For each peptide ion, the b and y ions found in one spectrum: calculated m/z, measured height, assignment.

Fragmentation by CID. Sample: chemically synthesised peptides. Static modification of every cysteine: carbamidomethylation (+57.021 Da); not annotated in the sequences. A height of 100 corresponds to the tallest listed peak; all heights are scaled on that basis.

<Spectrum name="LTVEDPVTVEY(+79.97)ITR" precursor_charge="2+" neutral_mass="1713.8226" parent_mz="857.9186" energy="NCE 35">
<peak_mz>276.17 389.25 443.25 530.76 558.28 579.28 632.28 636.80 655.33 701.32 750.85 754.40 761.32 801.38 954.51 961.44 1060.51 1083.56 1157.56 1272.59 1326.59 1401.63 1439.67 1500.70 1540.72</peak_mz>
<relInt>1 2 5 1 19 7 9 3 1 5 19 18 27 4 7 42 5 3 100 40 2 9 2 2 2</relInt>
<ann>"y2" "y3" "b4" "y8²⁺" "b5" "y9²⁺" "y4" "y10²⁺" "b6" "y11²⁺" "y12²⁺" "b7" "y5" "y13²⁺" "b9" "y7" "y8" "b10" "y9" "y10" "b11" "y11" "b12" "y12" "b13"</ann>
</Spectrum>

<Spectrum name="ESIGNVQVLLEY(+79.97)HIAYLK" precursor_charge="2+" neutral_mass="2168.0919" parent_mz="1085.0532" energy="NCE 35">
<peak_mz>423.26 494.30 600.30 607.38 615.30 671.84 721.38 728.36 744.44 781.87 785.41 827.43 834.94 838.41 891.96 920.47 940.51 955.46 977.02 987.47 1012.00 1020.53 1053.59 1116.51 1182.64 1229.60 1342.68 1425.67 1441.75 1562.73 1569.81 1668.88 1675.81 1746.85 1839.94 1909.91</peak_mz>
<relInt>22 21 9 8 9 5 6 3 23 8 3 8 38 7 27 84 16 17 33 56 26 48 72 36 7 84 100 5 34 6 9 6 5 7 3 4</relInt>
<ann>"y3" "y4" "b6" "y5" "y9²⁺" "y10²⁺" "y11²⁺" "b7" "y6" "b13²⁺" "y12²⁺" "b8" "y13²⁺" "b14²⁺" "y14²⁺" "y15²⁺" "b9" "b16²⁺" "y16²⁺" "y7" "b17²⁺" "y17²⁺" "b10" "y8" "b11" "y9" "y10" "b12" "y11" "b13" "y12" "y13" "b14" "b15" "y15" "b16"</ann>
</Spectrum>

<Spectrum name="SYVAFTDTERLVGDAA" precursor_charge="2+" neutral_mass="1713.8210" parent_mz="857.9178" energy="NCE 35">
<peak_mz>276.12 333.14 350.17 421.21 432.21 545.29 568.28 585.77 642.32 647.82 669.32 683.34 691.85 701.39 720.36 732.87 777.88 784.35 813.39 814.40 830.44 885.40 931.48 1014.44 1046.51 1147.56 1170.54 1283.63 1294.63 1365.66 1382.70 1439.72 1554.74</peak_mz>
<relInt>1 12 5 3 8 6 5 11 30 2 6 10 23 8 9 2 56 4 100 38 8 3 5 5 8 11 11 28 5 11 76 7 1</relInt>
<ann>"y3" "y4" "b3" "b4" "y5" "y6" "b5" "b10²⁺" "b11²⁺" "y12²⁺" "b6" "y13²⁺" "b12²⁺" "y7" "b13²⁺" "y14²⁺" "b14²⁺" "b7" "b15²⁺" "y15²⁺" "y8" "b8" "y9" "b9" "y10" "y11" "b10" "b11" "y12" "y13" "b12" "b13" "b14"</ann>
</Spectrum>

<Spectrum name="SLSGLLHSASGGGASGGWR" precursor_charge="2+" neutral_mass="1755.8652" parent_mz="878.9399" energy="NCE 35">
<peak_mz>288.16 345.18 361.20 418.22 458.26 475.24 477.26 481.73 505.77 525.24 534.28 562.27 562.79 571.34 593.77 598.31 633.31 641.82 650.31 670.33 690.33 698.84 706.86 708.40 735.37 747.35 778.88 791.88 795.44 804.37 835.42 866.47 891.41 953.51 962.44 1010.53 1049.48 1067.55 1124.57 1186.53 1195.61 1282.64 1299.62 1339.66 1396.68 1412.70 1469.72 1556.76 1582.76</peak_mz>
<relInt>1 3 2 1 7 5 2 2 2 3 2 8 3 5 19 8 7 6 9 5 22 4 5 28 13 17 26 3 19 32 17 13 32 20 44 7 100 10 4 79 6 5 26 2 4 2 2 2 6</relInt>
<ann>"b3" "b4" "y2" "y3" "b5" "y4" "b10²⁺" "y11²⁺" "b11²⁺" "y12²⁺" "b12²⁺" "y5" "b13²⁺" "b6" "y13²⁺" "b14²⁺" "y6" "b15²⁺" "y14²⁺" "b16²⁺" "y7" "b17²⁺" "y15²⁺" "b7" "y16²⁺" "y8" "y17²⁺" "b18²⁺" "b8" "y9" "y18²⁺" "b9" "y10" "b10" "y11" "b11" "y12" "b12" "b13" "y13" "b14" "b15" "y14" "b16" "b17" "y15" "y16" "y17" "b18"</ann>
</Spectrum>

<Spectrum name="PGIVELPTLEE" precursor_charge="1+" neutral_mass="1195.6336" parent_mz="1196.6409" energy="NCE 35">
<peak_mz>367.23 390.19 491.23 496.28 588.29 609.36 701.37 706.41 807.46 830.41 920.55 929.48 1042.57 1049.59 1099.59</peak_mz>
<relInt>14 2 3 24 68 100 37 6 22 8 30 2 4 33 4</relInt>
<ann>"b4" "y3" "y4" "b5" "y5" "b6" "y6" "b7" "b8" "y7" "b9" "y8" "y9" "b10" "y10"</ann>
</Spectrum>

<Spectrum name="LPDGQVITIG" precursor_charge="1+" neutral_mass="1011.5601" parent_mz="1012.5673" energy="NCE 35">
<peak_mz>511.25 610.32 723.40 824.45 899.48 937.54</peak_mz>
<relInt>7 36 34 33 3 100</relInt>
<ann>"b5" "b6" "b7" "b8" "y9" "b9"</ann>
</Spectrum>

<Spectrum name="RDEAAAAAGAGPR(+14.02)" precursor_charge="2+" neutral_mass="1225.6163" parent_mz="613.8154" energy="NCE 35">
<peak_mz>189.13 271.66 272.14 286.19 307.65 343.21 378.21 378.69 401.18 407.20 414.25 442.71 471.27 472.22 478.25 535.76 542.30 543.25 684.38 685.33 755.42 756.36 813.38 826.45 884.42 941.44 955.50 1038.50 1070.52</peak_mz>
<relInt>13 6 54 4 3 9 1 6 36 17 3 10 29 26 4 10 21 51 14 35 26 28 25 100 38 67 70 28 38</relInt>
<ann>"y1" "y6²⁺" "b2" "y2" "b6²⁺" "y3" "y9²⁺" "b8²⁺" "b3" "b9²⁺" "y4" "b10²⁺" "y5" "b4" "y11²⁺" "y12²⁺" "y6" "b5" "y8" "b7" "y9" "b8" "b9" "y10" "b10" "b11" "y11" "b12" "y12"</ann>
</Spectrum>

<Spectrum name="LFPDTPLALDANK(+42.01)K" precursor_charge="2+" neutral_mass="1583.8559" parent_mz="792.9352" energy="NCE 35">
<peak_mz>261.16 317.22 473.24 502.30 556.82 574.29 617.33 662.86 730.41 736.39 784.42 801.45 855.46 968.55 1011.58 1083.57 1112.63 1154.61 1268.65 1324.71 1438.76</peak_mz>
<relInt>1 2 2 3 1 2 4 100 3 3 2 2 2 2 11 1 3 2 1 8 2</relInt>
<ann>"b2" "y2" "b4" "y4" "y10²⁺" "b5" "y5" "y12²⁺" "y6" "y13²⁺" "b7" "y7" "b8" "b9" "y9" "b10" "y10" "b11" "b12" "y12" "b13"</ann>
</Spectrum>

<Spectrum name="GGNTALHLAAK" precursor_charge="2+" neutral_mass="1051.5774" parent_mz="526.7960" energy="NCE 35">
<peak_mz>218.15 229.09 270.17 289.19 326.71 330.14 362.23 382.71 401.18 402.27 412.75 453.74 469.77 498.29 514.26 539.33 651.32 652.41 723.45 764.40 824.50 835.44 906.48 938.54</peak_mz>
<relInt>25 4 2 30 2 14 2 23 14 32 14 2 35 26 11 58 29 100 77 40 23 51 51 2</relInt>
<ann>"y2" "b3" "y5²⁺" "y3" "y6²⁺" "b4" "y7²⁺" "b8²⁺" "b5" "y4" "y8²⁺" "b10²⁺" "y9²⁺" "y10²⁺" "b6" "y5" "b7" "y6" "y7" "b8" "y8" "b9" "b10" "y9"</ann>
</Spectrum>